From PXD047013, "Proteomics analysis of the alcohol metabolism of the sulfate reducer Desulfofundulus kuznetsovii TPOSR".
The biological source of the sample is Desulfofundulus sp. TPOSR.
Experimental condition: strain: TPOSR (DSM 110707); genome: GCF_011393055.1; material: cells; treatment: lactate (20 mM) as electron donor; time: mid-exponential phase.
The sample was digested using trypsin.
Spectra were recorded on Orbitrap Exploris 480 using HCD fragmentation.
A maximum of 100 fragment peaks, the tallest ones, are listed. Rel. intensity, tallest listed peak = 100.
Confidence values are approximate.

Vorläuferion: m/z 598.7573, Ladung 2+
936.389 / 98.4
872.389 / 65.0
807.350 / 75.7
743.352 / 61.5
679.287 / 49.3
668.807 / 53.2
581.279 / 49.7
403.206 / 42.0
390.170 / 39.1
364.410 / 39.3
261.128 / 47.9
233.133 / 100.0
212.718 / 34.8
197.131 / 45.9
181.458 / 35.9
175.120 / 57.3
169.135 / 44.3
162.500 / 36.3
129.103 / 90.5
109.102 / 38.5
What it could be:
- M(+15.99)LEQEM(+15.99)NNR (near certain)
Calculated monoisotopic mass: 1195.4962 Da | Neutral mass: 1195.500 Da | Stretches of unproven order: M1-L2, E5-M6
Annotation: 175.120 = y1, 403.206 = y3, 679.287 = y5, 807.350 = y6, 936.389 = y7, 261.128 = b2, 390.170 = b3, 743.352 = y6-CH4SO, 872.389 = y7-CH4SO, 197.131 = b2-CH4SO, 233.133 = a2